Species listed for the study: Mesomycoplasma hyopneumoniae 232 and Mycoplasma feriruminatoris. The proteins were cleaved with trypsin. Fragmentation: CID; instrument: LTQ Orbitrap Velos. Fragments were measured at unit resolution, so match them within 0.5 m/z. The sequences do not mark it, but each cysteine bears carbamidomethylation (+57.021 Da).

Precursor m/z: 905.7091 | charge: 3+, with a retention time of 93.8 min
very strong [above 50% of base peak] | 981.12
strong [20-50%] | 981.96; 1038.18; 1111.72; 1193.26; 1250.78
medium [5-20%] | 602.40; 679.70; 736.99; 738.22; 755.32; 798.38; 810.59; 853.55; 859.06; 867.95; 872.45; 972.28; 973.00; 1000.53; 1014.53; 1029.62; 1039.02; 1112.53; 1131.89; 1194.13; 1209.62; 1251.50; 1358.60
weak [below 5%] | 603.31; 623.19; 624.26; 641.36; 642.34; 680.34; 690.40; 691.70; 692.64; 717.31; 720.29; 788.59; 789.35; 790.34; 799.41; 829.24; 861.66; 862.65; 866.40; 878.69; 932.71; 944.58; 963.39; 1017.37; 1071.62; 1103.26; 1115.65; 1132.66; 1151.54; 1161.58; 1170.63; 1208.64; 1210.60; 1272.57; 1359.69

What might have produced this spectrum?
NTDYFNPEDFNPEDLDFEDNHK
Confidence: very high

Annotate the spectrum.
641.36 [b5] | 736.99 [y12^2] | 755.32 [b6] | 789.35 [y6] | 790.34 [y6+i] | 972.28 [y16-H2O^2 or y16-NH3^2] | 981.12 [y16^2] | 1017.37 [y8] | 1038.18 [y17^2] | 1111.72 [y18^2] | 1193.26 [y19^2] | 1250.78 [y20^2] | 1358.60 [y11] | 1359.69 [y11+i]

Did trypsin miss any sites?
No missed sites.

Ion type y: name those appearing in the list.
y6, y8, y11, y12, y16, y17, y18, y19 and y20.

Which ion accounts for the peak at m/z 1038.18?
The peak at m/z 1038.18 is assigned to y17^2, which represents the last 17 residues (NPEDFNPEDLDFEDNHK), charge 2+.